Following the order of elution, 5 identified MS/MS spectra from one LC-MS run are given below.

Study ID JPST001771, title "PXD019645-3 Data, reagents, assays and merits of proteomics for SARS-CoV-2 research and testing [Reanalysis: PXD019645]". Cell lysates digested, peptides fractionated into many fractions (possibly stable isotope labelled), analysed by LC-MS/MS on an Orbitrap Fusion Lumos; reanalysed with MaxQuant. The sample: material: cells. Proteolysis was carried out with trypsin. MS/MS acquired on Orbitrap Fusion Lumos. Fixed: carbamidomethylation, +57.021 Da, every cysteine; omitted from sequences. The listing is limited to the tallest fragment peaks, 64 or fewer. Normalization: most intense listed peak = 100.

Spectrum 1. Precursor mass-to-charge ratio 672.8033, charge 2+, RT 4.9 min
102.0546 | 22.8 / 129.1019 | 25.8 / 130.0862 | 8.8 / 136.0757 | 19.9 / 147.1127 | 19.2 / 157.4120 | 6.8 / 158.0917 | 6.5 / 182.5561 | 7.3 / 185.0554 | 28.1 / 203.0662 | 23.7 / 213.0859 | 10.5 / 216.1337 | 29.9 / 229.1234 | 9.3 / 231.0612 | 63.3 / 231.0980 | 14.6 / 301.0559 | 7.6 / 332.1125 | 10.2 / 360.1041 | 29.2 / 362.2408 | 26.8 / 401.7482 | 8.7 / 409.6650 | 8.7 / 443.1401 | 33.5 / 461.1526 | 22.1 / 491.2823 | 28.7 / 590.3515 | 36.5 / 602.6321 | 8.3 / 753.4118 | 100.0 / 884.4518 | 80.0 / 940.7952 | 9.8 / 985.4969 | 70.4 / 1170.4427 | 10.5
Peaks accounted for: 147.1127 is y1 +K; 362.2408 is y3 +SK; 491.2823 is y4 +E; 590.3515 is y5 +V; 753.4118 is y6 +Y; 884.4518 is y7 +M; 985.4969 is y8 +T; 231.0612 is b2 +DD; 360.1041 is b3 +E; 461.1526 is b4 +T; 129.1019 is y1-H2O; 130.0862 is y1-NH3; 443.1401 is b4-H2O; 203.0662 is a2; 332.1125 is a3; 213.0859 is internal-ET-H2O; 216.1337 is internal-SK; 231.0980 is internal-ET; 102.0546 is immonium E; 136.0757 is immonium Y
Peptide: DDETMYVESKK (0.99)

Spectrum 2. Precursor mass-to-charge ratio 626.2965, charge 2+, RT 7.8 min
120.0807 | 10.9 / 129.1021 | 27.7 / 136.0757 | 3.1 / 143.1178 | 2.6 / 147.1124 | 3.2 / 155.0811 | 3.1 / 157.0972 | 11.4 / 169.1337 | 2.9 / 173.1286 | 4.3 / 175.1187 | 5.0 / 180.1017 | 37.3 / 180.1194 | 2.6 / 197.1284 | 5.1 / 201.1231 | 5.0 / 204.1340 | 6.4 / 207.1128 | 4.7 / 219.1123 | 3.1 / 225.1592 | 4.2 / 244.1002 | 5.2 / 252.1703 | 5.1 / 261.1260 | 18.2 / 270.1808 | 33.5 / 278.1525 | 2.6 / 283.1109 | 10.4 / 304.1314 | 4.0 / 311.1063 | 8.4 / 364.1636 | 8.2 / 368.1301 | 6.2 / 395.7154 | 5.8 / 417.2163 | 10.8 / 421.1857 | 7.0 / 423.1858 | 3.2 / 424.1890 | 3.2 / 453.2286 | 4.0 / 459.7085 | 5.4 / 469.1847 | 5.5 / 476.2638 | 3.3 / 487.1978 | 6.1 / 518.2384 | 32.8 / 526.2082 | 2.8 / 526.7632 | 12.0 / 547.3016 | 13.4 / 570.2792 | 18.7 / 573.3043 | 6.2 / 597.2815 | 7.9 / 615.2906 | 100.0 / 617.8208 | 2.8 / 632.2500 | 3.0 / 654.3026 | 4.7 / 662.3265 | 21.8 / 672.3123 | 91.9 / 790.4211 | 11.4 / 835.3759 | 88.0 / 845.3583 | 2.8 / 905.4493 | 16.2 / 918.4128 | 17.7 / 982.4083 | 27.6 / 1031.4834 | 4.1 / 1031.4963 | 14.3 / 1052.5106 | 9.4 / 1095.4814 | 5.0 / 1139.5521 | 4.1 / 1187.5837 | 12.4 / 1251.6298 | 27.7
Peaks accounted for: 147.1124 is y1 +K; 204.1340 is y2 +G; 364.1636 is y3 +C; 421.1857 is y4 +G; 518.2384 is y5 +P; 615.2906 is y6 +P; 672.3123 is y7 +G; 835.3759 is y8 +Y; 982.4083 is y9 +M[Oxidation]; 157.0972 is b2 +GV; 270.1808 is b3 +L; 417.2163 is b4 +M[Oxidation]; 918.4128 is y9-CH4SO; 1031.4963 is y10-CH4SO; 252.1703 is b3-H2O; 573.3043 is b6-CH4SO; 129.1021 is a2; 155.0811 is internal-GP; 261.1260 is internal-LM[Oxidation]; 283.1109 is internal-M[Oxidation]Y-CO; 311.1063 is internal-M[Oxidation]Y; 424.1890 is internal-LM[Oxidation]Y; 469.1847 is internal-PPGCG; 136.0757 is immonium Y
Peptide: GVLM[Oxidation]YGPPGCGK (0.99)

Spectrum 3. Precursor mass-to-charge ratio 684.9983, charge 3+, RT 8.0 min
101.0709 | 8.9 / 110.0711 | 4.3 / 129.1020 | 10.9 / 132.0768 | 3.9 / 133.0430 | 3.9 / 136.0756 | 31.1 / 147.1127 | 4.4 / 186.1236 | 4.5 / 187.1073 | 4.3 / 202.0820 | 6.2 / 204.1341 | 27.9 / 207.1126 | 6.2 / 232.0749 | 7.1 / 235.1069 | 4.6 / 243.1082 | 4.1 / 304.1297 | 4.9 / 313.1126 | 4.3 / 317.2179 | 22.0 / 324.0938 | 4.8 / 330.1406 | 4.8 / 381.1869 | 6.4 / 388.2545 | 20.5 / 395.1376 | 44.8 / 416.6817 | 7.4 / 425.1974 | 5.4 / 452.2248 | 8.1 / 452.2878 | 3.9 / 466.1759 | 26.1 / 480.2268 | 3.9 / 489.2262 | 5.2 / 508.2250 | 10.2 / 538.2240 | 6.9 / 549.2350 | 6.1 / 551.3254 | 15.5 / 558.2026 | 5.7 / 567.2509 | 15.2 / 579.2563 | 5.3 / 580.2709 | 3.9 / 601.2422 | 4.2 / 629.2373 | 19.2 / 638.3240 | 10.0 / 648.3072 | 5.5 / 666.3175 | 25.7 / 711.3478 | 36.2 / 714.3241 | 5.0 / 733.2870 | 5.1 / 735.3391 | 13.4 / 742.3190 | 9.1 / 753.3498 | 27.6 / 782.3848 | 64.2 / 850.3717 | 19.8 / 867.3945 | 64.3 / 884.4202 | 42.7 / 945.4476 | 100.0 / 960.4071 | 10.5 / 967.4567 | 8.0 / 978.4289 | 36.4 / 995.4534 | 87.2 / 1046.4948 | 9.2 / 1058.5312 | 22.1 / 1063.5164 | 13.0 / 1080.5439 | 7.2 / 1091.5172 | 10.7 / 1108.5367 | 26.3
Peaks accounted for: 147.1127 is y1 +K; 204.1341 is y2 +G; 317.2179 is y3 +I; 388.2545 is y4 +A; 711.3478 is y6 +CY; 782.3848 is y7 +A; 945.4476 is y8 +Y; 1058.5312 is y9 +L; 381.1869 is b3 +KDH; 452.2248 is b4 +A; 567.2509 is b5 +D; 666.3175 is b6 +V; 753.3498 is b7 +S; 867.3945 is b8 +N; 995.4534 is b9 +Q; 1108.5367 is b10 +L; 129.1020 is y1-H2O; 186.1236 is y2-H2O; 187.1073 is y2-NH3; 549.2350 is b5-H2O; 648.3072 is b6-H2O; 735.3391 is b7-H2O; 850.3717 is b8-NH3; 425.1974 is b8-H2O^2; 978.4289 is b9-NH3; 489.2262 is b9-H2O^2; 1091.5172 is b10-NH3; 638.3240 is a6; 967.4567 is a9; 1080.5439 is a10; 202.0820 is internal-SN; 207.1126 is internal-YA-CO; 232.0749 is internal-AC; 235.1069 is internal-YA; 243.1082 is internal-NQ; 330.1406 is internal-SNQ; 395.1376 is internal-YAC; 466.1759 is internal-ACYA; 508.2250 is internal-LYAC; 558.2026 is internal-YACY; 101.0709 is immonium Q; 110.0711 is immonium H; 133.0430 is immonium C(cam); 136.0756 is immonium Y
Peptide: KDHADVSNQLYACYAIGK (0.99)

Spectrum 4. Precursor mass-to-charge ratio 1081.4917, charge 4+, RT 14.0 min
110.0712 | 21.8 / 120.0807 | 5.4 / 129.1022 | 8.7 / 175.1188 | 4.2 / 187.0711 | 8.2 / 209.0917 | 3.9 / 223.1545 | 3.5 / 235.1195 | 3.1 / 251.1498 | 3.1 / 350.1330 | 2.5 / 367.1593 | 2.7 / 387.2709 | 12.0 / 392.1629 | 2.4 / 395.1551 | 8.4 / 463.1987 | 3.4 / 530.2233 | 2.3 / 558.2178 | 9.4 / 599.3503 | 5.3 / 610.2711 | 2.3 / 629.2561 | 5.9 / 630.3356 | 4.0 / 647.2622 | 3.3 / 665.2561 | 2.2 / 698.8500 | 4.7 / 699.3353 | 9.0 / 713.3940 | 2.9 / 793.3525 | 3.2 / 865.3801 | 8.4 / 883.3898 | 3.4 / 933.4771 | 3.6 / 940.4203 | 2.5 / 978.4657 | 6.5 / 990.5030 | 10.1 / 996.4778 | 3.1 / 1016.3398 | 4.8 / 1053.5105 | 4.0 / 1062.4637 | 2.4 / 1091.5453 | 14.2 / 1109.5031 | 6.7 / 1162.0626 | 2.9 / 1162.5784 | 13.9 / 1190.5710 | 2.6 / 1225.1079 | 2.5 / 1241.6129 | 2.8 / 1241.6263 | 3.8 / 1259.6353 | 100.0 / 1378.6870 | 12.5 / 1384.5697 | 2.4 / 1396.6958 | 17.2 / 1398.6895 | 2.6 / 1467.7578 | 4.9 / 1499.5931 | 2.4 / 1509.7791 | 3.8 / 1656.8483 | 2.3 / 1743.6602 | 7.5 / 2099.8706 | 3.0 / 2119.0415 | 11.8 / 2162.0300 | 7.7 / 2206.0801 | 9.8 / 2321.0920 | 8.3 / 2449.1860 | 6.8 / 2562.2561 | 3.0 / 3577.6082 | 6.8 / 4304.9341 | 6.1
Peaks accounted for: 175.1188 is y1 +R; 387.2709 is y3 +LV; 599.3503 is y5 +PD; 713.3940 is y6 +N; 933.4771 is y8 +GY; 990.5030 is y9 +G; 1091.5453 is y10 +T; 1162.5784 is y11 +A; 1259.6353 is y12 +P; 1396.6958 is y13 +H; 698.8500 is y13^2; 1509.7791 is y14 +I; 1656.8483 is y15 +F; 2119.0415 is y19; 2206.0801 is y20 +S; 2321.0920 is y21 +D; 2449.1860 is y22 +K; 1225.1079 is y22^2; 2562.2561 is y23 +I; 3577.6082 is y31; 647.2622 is b6; 883.3898 is b8 +VH; 996.4778 is b9 +I; 1241.6263 is y12-H2O; 1378.6870 is y13-H2O; 209.0917 is b2-H2O; 395.1551 is b4-H2O; 558.2178 is b5-H2O; 629.2561 is b6-H2O; 865.3801 is b8-H2O; 978.4657 is b9-H2O; 1109.5031 is b10-H2O; 1384.5697 is b12-H2O; 1499.5931 is b13-H2O; 1743.6602 is b15-H2O; 2099.8706 is b18-H2O; 187.0711 is internal-GE; 223.1545 is internal-HI-CO; 235.1195 is internal-HP; 251.1498 is internal-HI; 350.1330 is internal-GEY; 392.1629 is internal-PYM; 463.1987 is internal-PYMA; 610.2711 is internal-PYMAF; 110.0712 is immonium H; 120.0807 is immonium F
Peptide: EPGEYAVHIMCDDEDIKDSPYMAFIHPATGGYNPDLVR (0.99)

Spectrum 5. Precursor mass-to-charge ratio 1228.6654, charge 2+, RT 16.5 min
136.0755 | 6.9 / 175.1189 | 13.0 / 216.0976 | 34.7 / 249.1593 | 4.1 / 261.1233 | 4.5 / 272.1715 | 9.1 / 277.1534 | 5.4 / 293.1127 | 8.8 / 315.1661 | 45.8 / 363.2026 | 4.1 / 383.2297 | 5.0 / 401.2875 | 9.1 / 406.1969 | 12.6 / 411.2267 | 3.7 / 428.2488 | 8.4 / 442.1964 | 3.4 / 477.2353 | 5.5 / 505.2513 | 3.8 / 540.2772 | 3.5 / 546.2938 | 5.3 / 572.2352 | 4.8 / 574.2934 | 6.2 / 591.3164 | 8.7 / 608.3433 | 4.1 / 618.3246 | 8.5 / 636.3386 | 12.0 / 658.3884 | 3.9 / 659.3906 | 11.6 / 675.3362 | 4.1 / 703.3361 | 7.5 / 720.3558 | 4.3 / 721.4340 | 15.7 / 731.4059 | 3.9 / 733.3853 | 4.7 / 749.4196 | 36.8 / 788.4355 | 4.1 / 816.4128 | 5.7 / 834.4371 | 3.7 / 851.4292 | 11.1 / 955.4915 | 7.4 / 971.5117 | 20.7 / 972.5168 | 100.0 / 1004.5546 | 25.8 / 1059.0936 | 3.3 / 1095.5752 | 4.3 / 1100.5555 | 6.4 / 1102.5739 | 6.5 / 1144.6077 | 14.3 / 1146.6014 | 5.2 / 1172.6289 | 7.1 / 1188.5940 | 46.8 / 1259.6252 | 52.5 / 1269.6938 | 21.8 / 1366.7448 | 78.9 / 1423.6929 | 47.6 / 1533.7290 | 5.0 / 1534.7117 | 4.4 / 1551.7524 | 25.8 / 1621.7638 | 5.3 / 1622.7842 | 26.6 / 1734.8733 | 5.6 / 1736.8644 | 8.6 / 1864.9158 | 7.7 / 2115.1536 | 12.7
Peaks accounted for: 175.1189 is y1 +R; 272.1715 is y2 +P; 1004.5546 is y10; 1269.6938 is y13 +PPA; 1366.7448 is y14 +P; 2115.1536 is y22
Peptide: [Acetyl]-AEVPPGPSSLLPPPAPPAPAAVEPR (0.90)